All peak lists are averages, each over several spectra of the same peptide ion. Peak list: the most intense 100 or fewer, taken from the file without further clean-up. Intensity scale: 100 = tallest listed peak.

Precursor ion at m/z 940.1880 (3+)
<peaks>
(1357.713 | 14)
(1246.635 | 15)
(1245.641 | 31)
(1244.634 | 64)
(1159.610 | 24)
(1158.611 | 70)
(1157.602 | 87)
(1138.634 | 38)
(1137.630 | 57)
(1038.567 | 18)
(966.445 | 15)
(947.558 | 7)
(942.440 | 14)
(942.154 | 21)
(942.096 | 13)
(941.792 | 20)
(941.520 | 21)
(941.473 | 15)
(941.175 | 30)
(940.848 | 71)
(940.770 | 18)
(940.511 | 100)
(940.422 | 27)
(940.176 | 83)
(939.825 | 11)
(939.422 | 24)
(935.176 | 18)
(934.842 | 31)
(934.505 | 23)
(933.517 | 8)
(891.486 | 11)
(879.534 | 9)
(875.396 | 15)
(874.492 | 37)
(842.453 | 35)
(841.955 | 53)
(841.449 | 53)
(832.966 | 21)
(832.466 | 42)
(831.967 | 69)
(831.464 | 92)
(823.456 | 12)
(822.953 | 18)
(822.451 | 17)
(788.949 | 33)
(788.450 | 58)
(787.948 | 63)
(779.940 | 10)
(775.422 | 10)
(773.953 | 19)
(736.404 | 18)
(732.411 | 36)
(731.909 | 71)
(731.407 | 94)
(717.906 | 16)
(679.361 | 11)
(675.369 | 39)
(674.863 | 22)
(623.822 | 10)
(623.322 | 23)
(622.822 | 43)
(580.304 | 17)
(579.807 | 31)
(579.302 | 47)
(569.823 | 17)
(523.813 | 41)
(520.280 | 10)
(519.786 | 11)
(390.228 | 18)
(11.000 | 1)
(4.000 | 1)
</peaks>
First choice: LTLRPSPLC(cam)VPNLLSPENSNILGSVK
Assignment confidence: probable, 90%
Competing matches: none
Formula: C124H212N34O38S; Residues the ladder does not order: L1-C9, P11-N12, P16-L22, G23-K26
Interpreted peaks:
* 390.228 = y4
* 1157.602 = y11
* 579.302 = y11²⁺
* 1244.634 = y12
* 622.822 = y12²⁺
* 1357.713 = y13
* 679.361 = y13²⁺
* 841.449 = y16²⁺
* 1038.567 = b9
* 519.786 = b9²⁺
* 1137.630 = b10
* 674.863 = b12²⁺
* 731.407 = b13²⁺
* 787.948 = b14²⁺
* 831.464 = b15²⁺
* 822.451 = b15-H2O²⁺
* 934.505 = prec-NH3³⁺
* 940.176 = prec³⁺
* 520.280 = b9²⁺+i
* 579.807 = y11²⁺+i
* 580.304 = y11²⁺+2i
* 623.322 = y12²⁺+i
* 623.822 = y12²⁺+2i
* 731.909 = b13²⁺+i
* 732.411 = b13²⁺+2i
* 788.450 = b14²⁺+i
* 788.949 = b14²⁺+2i
* 822.953 = b15-H2O²⁺+i
* 823.456 = b15-H2O²⁺+2i
* 831.967 = b15²⁺+i
* 832.466 = b15²⁺+2i
* 832.966 = b15²⁺+3i
* 841.955 = y16²⁺+i
* 842.453 = y16²⁺+2i
* 934.842 = prec-NH3³⁺+i
* 935.176 = prec-NH3³⁺+2i
* 940.511 = prec³⁺+i
* 940.848 = prec³⁺+2i
* 941.175 = prec³⁺+3i
* 1138.634 = b10+i
* 1158.611 = y11+i
* 1159.610 = y11+2i
* 1245.641 = y12+i
* 1246.635 = y12+2i

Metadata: In terms of species, the sample is from Zea mays. The spectra were recorded with CID fragmentation.